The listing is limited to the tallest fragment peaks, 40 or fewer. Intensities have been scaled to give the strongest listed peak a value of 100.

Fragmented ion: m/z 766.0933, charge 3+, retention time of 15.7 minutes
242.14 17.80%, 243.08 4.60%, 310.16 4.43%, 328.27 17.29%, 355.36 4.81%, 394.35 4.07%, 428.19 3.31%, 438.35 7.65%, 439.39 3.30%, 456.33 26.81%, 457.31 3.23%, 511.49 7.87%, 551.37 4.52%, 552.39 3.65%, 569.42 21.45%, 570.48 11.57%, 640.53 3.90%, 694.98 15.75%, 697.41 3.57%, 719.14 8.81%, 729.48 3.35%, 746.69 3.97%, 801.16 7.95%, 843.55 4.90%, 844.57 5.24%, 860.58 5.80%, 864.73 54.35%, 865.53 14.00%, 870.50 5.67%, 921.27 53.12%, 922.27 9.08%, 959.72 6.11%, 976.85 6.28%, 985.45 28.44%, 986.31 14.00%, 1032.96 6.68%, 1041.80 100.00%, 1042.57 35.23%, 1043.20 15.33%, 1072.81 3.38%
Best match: TILQIQYVLQNLTQEHVQK, 99%
Chemical formula: C103H170N28O31 | Calculated mass: 2295.2587 Da | Error: -0.3 ppm | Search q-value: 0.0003 | Protein: Caprin family member 2 (Caprin2, A0ABK0M449) | Location: 225-243 | Taxon: Rattus norvegicus | Neutral mass: 2295.258 Da | Order taken from the database: T1-I2, Q10-Q14, H16-K19
Peaks accounted for: 328.27: b3, 438.35: b4-H2O, 456.33: b4, 457.31: b4 isotope, 511.49: y4, 551.37: b5-H2O, 569.42: b5, 640.53: y5, 694.98: y17+++, 697.41: b6, 719.14: y12++, 843.55: b7-NH3, 860.58: b7, 864.73: y14++, 921.27: y15++, 959.72: b8, 985.45: y16++, 1041.80: y17++, 1072.81: b9

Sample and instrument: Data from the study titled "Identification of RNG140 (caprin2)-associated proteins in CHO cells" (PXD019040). Species sampled: Rattus norvegicus. The study looks for proteins that associate with the RNA-binding protein RNG140 (caprin2), which is involved in translational regulation. CHO cells stably expressing GFP or RNG140-GFP were immunoprecipitated with anti-GFP, and the co-precipitated proteins were identified by mass spectrometry. Conditions of this sample: strain: CHO; material: cells; genotype: stable expression of RNG140-GFP; treatment: anti-GFP immunoprecipitation; extract: immunoprecipitate, in-gel trypsin digest. The digest was prepared with trypsin. Spectra were acquired on LTQ Orbitrap Elite. MS2 resolution: low (0.5 m/z tolerance).